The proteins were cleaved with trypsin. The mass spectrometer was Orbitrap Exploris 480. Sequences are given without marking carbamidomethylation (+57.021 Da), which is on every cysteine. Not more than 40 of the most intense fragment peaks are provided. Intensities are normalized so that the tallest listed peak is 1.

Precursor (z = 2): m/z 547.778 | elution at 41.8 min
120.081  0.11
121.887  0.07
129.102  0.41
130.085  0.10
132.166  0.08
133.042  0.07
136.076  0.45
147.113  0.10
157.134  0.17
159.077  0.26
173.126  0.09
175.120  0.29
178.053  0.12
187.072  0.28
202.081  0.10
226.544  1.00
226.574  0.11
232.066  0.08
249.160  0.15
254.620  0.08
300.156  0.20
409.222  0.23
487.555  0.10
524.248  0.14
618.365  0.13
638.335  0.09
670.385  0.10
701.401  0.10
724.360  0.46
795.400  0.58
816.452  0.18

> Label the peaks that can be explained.
mz,ion
795.400,y7
724.360,y6
136.076,imm Y
175.120,y1
187.072,b2
159.077,a2
409.222,y3
300.156,b3
524.248,y4

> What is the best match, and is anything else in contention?
  GEIASIDAYR (prob. 99%)